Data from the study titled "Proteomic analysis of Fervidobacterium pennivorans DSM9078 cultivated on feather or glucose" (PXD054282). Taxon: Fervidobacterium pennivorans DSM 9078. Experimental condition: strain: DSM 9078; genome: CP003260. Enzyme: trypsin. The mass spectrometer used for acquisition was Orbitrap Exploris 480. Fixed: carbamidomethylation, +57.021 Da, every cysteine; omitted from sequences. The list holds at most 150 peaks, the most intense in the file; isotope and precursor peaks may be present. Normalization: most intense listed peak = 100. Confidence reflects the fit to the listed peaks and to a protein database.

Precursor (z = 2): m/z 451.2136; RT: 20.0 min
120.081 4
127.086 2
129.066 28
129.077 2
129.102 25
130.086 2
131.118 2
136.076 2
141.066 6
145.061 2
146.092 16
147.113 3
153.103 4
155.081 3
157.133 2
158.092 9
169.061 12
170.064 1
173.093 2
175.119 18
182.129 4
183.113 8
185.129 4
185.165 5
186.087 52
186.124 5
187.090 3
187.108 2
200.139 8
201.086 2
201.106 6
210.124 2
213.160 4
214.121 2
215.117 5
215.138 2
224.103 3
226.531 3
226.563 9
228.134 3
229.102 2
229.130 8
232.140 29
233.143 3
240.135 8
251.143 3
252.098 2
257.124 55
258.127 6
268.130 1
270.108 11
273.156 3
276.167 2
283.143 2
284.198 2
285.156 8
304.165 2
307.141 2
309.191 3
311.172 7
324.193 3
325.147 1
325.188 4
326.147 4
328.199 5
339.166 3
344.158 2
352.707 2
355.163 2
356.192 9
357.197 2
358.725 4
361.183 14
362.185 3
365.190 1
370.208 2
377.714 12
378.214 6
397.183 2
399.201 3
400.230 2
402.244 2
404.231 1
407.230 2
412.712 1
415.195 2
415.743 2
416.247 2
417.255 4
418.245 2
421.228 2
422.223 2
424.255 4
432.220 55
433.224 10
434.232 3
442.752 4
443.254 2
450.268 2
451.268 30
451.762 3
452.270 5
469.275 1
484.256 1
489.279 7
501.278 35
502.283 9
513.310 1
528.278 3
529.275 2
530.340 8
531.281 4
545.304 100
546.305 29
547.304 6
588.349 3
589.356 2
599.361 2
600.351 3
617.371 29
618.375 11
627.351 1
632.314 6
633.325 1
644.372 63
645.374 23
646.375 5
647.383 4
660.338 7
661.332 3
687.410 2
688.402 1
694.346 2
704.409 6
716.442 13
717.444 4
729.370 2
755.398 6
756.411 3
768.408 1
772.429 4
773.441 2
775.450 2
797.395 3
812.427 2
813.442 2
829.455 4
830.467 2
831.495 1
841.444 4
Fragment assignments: 145.06 a2, 158.09 y1-NH3, 175.12 y1, 251.14 y4++, 252.10 b3-H2O, 270.11 b3, 276.17 y2, 365.19 y6++, 404.23 y3, 484.26 y4-NH3, 501.28 y4, 502.28 y4 isotope, 632.31 y5, 729.37 y6
Peptide call: DGPMPQTR (65%)
Observed mass: 900.413 Da